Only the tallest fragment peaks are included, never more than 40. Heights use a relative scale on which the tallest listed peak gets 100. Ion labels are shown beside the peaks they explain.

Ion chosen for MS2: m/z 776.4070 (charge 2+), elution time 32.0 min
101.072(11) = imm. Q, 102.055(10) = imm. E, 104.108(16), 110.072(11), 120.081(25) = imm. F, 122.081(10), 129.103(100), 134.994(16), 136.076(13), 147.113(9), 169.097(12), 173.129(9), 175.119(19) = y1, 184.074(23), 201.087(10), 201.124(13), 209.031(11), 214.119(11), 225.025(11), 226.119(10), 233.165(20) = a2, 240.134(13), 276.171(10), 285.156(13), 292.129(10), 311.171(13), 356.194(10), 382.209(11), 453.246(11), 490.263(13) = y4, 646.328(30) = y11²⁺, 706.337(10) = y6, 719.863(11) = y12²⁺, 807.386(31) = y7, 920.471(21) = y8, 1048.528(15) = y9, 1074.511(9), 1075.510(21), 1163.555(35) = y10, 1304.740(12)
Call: LFKDQLTTDEVSR
Estimated probability: 0.99
Competing matches: none
Modified residues: none
Elemental formula: C67H110N18O24
Calculated mass: 1550.7940 Da
Bonds covered: 9 of 12
Measured neutral mass: 1550.799 Da
Residues whose order the peaks leave open: T8-D9, E10-S12
Further peaks fit a co-eluting peptide: AAAAAAAPAAAAAAPAAAAAAPAAAAKPR (3+), giving b3 (214.119) | b4 (285.156) | b5 (356.194) | y15 (1304.740)

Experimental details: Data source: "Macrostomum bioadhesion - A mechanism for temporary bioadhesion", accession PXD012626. Species sampled: Macrostomum lignano. Sample conditions: strain: DV1. The digestion used trypsin. Spectra were acquired by HCD fragmentation; the instrument was Q Exactive.